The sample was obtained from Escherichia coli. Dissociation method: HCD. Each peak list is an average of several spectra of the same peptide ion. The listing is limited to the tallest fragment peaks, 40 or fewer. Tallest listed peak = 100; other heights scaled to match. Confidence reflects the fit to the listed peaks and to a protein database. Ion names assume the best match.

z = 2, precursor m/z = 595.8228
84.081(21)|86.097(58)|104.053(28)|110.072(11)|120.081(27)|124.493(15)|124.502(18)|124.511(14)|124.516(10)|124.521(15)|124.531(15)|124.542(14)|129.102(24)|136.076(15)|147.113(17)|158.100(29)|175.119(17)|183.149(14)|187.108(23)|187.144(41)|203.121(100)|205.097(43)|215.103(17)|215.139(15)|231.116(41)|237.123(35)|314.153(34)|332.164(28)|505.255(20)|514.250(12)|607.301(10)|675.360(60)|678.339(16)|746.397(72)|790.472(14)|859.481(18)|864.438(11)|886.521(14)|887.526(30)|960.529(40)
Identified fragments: 86.097 [immonium L/I], 104.053 [immonium M], 175.119 [y1], 187.144 [internal TI-CO], 203.121 [a2], 215.139 [internal TI], 231.116 [b2], 314.153 [b3-H2O], 332.164 [b3], 505.255 [y5], 675.360 [y7], 746.397 [y8], 859.481 [y9], 960.529 [y10]
Ranked matches:
* MVTIAGIAAGMR, 99%
Modifications: none; Calculated mass: 1189.6311 Da; Backbone bonds with an ion: 6 of 11; Source protein: Phosphoenolpyruvate carboxylase (ppc, P00864); Protein positions: 869-880; Protein's organism: Escherichia coli